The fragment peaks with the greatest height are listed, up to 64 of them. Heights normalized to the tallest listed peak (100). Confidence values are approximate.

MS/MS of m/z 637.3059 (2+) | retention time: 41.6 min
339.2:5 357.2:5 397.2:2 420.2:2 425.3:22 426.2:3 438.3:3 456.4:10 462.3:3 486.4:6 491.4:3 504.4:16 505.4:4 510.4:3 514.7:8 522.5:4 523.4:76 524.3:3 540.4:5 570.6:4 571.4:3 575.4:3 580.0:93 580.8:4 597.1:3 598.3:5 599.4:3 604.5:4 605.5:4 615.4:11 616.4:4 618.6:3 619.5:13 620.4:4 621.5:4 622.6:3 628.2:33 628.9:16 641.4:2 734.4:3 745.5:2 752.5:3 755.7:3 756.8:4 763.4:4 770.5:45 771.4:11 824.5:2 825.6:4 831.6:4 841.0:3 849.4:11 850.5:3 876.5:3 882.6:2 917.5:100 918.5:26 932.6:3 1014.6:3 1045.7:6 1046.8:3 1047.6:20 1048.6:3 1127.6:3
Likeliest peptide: DLKFETDYSR
Confidence: confident, 99%
Mods: none
Elemental formula: C56H84N14O20
Calculated mass: 1272.5986 Da
Error: -1.1 ppm
Cleavages seen: 7 of 9
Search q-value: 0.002
From protein: Inosine-5'-monophosphate dehydrogenase (guaB, A0A1M6F4A8)
Observed mass: 1272.597 Da
Stretches of unproven order: Y8-R10
Peak annotations: 339.2 b3-H2O, 357.2 b3, 425.3 y3, 426.2 y3 isotope, 486.4 b4-H2O, 504.4 b4, 505.4 b4 isotope, 523.4 y8++, 540.4 y4, 580.0 y9++, 615.4 b5-H2O, 628.2 parent-H2O++, 641.4 y5, 734.4 b6, 752.5 y6-H2O, 770.5 y6, 771.4 y6 isotope, 849.4 b7, 850.5 b7 isotope, 917.5 y7, 918.5 y7 isotope, 1045.7 y8, 1046.8 y8 isotope

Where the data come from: Recorded for this sample: medium: YCFA medium. The proteins had been digested by trypsin. Fragmented using CID. Fragment tolerance: 0.5 m/z.